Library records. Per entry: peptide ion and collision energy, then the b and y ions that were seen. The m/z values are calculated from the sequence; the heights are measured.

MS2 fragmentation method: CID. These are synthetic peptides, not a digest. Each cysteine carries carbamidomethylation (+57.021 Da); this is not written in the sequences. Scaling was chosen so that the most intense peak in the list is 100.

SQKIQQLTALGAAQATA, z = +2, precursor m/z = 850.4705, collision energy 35
344.193 3 b3
390.198 7 y4
457.277 10 b4
461.235 7 y5
464.267 2 b8^2+
499.785 10 b9^2+
532.273 5 y6
556.327 3 b10^2+
584.838 2 b11^2+
585.336 14 b5
589.294 32 y7
620.356 4 b12^2+
655.875 12 b13^2+
702.378 31 y8
713.394 19 b6
719.904 22 b14^2+
742.925 10 y15^2+
755.423 40 b15^2+
773.415 33 y9
805.947 85 b16^2+
806.954 9 y16^2+
826.478 41 b7
874.463 27 y10
927.526 30 b8
987.547 17 y11
998.563 40 b9
1111.647 100 b10
1115.605 15 y12
1168.668 12 b11
1239.706 24 b12
1243.664 13 y13
1310.743 15 b13
1356.748 5 y14
1438.801 3 b14
1484.843 2 y15

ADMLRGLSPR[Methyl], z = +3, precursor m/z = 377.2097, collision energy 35
187.071 12 b2
189.135 28 y1
286.187 4 y2
294.152 2 b5^2+
318.112 2 b3
350.217 11 y6^2+
373.219 9 y3
406.759 20 y7^2+
422.721 2 b8^2+
431.196 1 b4
472.279 100 y8^2+
529.792 19 y9^2+
543.325 2 y5

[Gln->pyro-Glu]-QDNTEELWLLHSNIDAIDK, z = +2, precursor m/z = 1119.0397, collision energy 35
375.224 4 y3
442.157 11 b4
446.261 24 y4
561.288 11 y5
571.199 14 b5
619.841 2 y11^2+
674.372 6 y6
681.820 30 b11^2+
700.242 47 b6
712.880 4 y12^2+
769.422 15 y13^2+
788.415 12 y7
813.326 62 b7
833.944 13 y14^2+
838.899 3 b14^2+
875.447 57 y8
896.413 1 b15^2+
898.465 3 y15^2+
931.931 2 b16^2+
948.989 4 y16^2+
988.473 2 b17^2+
999.405 76 b8
1006.010 29 y17^2+
1012.506 100 y9
1045.987 1 b18^2+
1063.524 1 y18^2+
1112.490 1 b9
1125.590 15 y10
1225.573 7 b10
1238.674 64 y11
1362.632 21 b11
1424.753 43 y12
1449.664 8 b12
1537.837 13 y13
1563.707 4 b13
1666.880 4 y14
1676.792 10 b14
1791.818 25 b15
1795.922 2 y15
1862.856 9 b16
1975.940 11 b17

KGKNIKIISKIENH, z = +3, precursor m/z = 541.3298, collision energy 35
156.077 7 y1
186.124 2 b2
200.085 1 y3^2+
270.120 10 y2
271.176 1 b5^2+
314.219 4 b3
320.674 2 y5^2+
335.224 12 b6^2+
364.190 7 y6^2+
391.766 29 b7^2+
399.162 10 y3
420.732 18 y7^2+
428.262 2 b4
448.308 43 b8^2+
477.274 26 y8^2+
491.824 16 b9^2+
512.246 34 y4
555.872 20 b10^2+
597.864 4 y10^2+
612.414 20 b11^2+
640.341 13 y5
654.885 13 y11^2+
669.441 51 b6
676.935 23 b12^2+
718.933 10 y12^2+
727.373 45 y6
733.956 43 b13^2+
747.444 100 y13^2+
782.525 12 b7
840.457 28 y7
895.609 7 b8
953.541 15 y8
982.641 5 b9

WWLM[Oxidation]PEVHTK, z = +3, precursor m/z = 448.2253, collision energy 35
147.113 1 y1
242.648 4 y4^2+
248.160 6 y2
355.695 48 y6^2+
373.166 26 b2
385.219 7 y3
429.213 17 y7^2+
484.288 21 y4
486.250 100 b3
548.258 6 b8^2+
578.795 49 y9^2+
598.781 80 b9^2+
613.330 2 y5
633.285 14 b4
710.383 62 y6
857.419 2 y7
859.381 1 b6

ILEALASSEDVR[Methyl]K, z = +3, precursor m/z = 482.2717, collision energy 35
227.175 8 b2
356.218 1 b3
453.238 3 y8^2+
509.780 3 y9^2+
545.299 10 y10^2+
609.820 100 y11^2+
666.362 12 y12^2+

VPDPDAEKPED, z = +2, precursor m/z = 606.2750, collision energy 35
197.128 3 b2
312.155 15 b3
360.140 21 y3
426.709 1 b8^2+
450.701 29 y8^2+
475.235 2 b9^2+
488.235 9 y4
508.214 17 y9^2+
524.235 12 b5
539.756 24 b10^2+
556.741 100 y10^2+
595.272 3 b6
617.278 5 y5
688.315 14 y6
724.315 9 b7
803.342 5 y7
852.410 25 b8
900.395 73 y8
1015.421 20 y9
1078.505 1 b10
1112.474 4 y10

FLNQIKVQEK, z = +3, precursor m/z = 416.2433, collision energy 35
147.113 12 y1
202.611 4 y3^2+
252.145 3 y4^2+
261.160 58 b2
276.155 18 y2
316.192 9 y5^2+
375.203 38 b3
404.214 57 y3
436.764 5 y7^2+
486.287 69 b8^2+
493.785 94 y8^2+
503.282 100 y4
550.327 48 y9^2+
616.345 34 b5
631.377 9 y5
744.461 7 y6
843.509 2 b7

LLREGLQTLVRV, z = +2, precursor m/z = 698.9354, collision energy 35
227.175 7 b2
274.187 16 y2
341.716 4 b6^2+
373.256 9 y3
383.277 40 b3
405.745 2 b7^2+
456.269 12 b8^2+
486.340 16 y4
512.319 37 b4
562.345 4 b10^2+
569.341 16 b5
585.851 35 y10^2+
587.388 37 y5
640.396 67 b11^2+
642.393 33 y11^2+
682.425 37 b6
715.446 30 y6
810.483 37 b7
828.530 21 y7
885.552 100 y8
911.531 37 b8
1014.594 95 y9
1024.615 56 b9
1123.683 58 b10

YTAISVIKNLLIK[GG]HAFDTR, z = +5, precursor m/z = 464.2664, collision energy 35
175.119 1 y1
265.118 12 b2
276.167 30 y2
305.153 2 y5^2+
330.170 2 y7^3+
336.155 1 b3
367.865 10 y8^3+
373.683 2 y6^2+
391.194 5 y3
405.560 5 y9^3+
438.763 1 b8^2+
443.254 3 y10^3+
449.239 8 b4
481.269 1 y11^3+
494.752 26 y7^2+
495.785 18 b9^2+
523.967 11 y12^3+
536.271 3 b5
538.262 37 y4
551.294 92 y8^2+
552.327 82 b10^2+
561.662 43 y13^3+
570.342 2 b14^3+
594.684 21 y14^3+
607.836 6 y9^2+
608.869 7 b11^2+
609.299 4 y5
623.695 100 y15^3+
635.340 2 b6
661.390 13 y16^3+
664.378 1 y10^2+
685.069 2 y17^3+
721.399 3 y11^2+
746.358 3 y6
748.424 2 b7
990.562 4 b9
991.581 3 y16^2+

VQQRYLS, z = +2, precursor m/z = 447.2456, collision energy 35
219.134 3 y2
228.134 19 b2
338.182 4 b5^2+
356.193 2 b3
382.197 2 y3
394.724 100 b6^2+
397.711 10 y6^2+
512.294 3 b4
538.298 6 y4
666.357 49 y5
675.357 8 b5
788.441 8 b6
794.416 1 y6